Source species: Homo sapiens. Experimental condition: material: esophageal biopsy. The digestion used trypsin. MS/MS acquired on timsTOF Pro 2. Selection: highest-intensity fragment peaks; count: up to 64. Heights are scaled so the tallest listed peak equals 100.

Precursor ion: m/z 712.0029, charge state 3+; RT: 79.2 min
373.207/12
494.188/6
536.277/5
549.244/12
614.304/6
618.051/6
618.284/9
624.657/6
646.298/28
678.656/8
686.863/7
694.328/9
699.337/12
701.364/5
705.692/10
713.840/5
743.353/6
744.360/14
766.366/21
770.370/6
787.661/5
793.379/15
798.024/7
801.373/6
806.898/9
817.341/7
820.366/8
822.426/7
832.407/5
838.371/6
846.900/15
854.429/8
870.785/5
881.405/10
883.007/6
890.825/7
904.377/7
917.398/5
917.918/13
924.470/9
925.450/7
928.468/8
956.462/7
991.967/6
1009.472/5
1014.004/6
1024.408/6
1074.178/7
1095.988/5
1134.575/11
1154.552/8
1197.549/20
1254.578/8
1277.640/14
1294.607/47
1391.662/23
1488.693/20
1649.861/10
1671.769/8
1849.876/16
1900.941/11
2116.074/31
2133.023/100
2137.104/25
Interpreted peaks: 1294.607 y13 | 646.298 b5 | 1391.662 y14 | 766.366 y8 | 1488.693 y15 | 1197.549 y12 | 793.379 y16^2+ | 549.244 b4 | 1254.578 b11 | 743.353 b6
Likeliest peptide: QSWFPPPPPGYNASSSTGTR
Confidence: 0.90
Mods: none
Molecular formula: C96H136N26O30
Monoisotopic mass: 2132.9916 Da
Mass error: -2.2 ppm
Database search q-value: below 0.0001
Protein's organism: Homo sapiens
Order not shown by the fragments: Q1-F4, P9-Y11, A13-R20